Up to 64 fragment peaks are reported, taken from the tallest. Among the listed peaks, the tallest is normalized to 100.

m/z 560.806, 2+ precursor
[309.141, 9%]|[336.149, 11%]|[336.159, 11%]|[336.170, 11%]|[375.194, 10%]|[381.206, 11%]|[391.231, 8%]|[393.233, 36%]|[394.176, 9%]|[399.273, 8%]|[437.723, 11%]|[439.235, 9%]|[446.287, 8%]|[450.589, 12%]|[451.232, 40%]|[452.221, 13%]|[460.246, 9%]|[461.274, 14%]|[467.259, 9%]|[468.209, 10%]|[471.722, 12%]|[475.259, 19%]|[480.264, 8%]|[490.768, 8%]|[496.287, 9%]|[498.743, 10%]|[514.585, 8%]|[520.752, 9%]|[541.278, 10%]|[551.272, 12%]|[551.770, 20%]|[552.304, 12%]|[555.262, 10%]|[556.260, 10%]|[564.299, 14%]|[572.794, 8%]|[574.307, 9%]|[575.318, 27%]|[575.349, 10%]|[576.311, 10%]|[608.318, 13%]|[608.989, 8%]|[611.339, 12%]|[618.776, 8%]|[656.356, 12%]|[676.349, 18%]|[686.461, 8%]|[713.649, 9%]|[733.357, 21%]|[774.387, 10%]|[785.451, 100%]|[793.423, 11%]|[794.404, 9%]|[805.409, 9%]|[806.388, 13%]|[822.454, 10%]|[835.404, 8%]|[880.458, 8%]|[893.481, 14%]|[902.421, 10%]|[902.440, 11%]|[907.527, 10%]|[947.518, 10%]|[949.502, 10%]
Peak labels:
ion	m/z
b3	336.159
y7++	393.233
y5	575.318
internal-PIELGT	611.339
y7	785.451
Sequence: TAYPIELGTR
How sure: 60%
Other possibilities: none in contention
Observed mass: 1119.597 Da

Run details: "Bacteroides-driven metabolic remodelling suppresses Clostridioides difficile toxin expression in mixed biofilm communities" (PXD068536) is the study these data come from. Organism: Phocaeicola dorei CL02T00C15. Protease for the digest: trypsin. The instrument was timsTOF Pro.